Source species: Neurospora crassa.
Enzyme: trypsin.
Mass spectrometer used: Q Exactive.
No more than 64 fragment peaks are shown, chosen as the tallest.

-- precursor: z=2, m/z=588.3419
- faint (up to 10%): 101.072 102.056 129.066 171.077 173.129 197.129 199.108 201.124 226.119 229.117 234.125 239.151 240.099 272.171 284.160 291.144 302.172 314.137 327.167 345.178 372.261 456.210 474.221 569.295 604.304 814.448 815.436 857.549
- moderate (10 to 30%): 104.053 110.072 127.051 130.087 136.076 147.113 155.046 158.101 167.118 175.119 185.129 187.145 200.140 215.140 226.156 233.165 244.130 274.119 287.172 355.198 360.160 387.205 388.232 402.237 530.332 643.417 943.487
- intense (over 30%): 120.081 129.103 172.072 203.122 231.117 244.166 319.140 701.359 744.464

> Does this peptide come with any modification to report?
No modification to report.

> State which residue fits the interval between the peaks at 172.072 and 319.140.
Observed difference: 147.068. Matching residue: phenylalanine (F). Residue mass: 147.068.

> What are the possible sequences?
  GNFLTLSAKPK (0.99)

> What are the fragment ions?
129.103,y1-H2O
120.081,F immonium
172.072,b2
319.140,b3
244.166,y2
744.464,y7
147.113,y1
530.332,y5
643.417,y6
155.046,b2-NH3
130.087,y1-NH3
287.172,internal SAK
226.156,y2-H2O
857.549,y8
372.261,y3
284.160,internal TLS-H2O
291.144,a3
302.172,internal TLS

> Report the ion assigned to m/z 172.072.
m/z 172.072 is identified as b2, representing the first 2 residues (GN), charge 1+.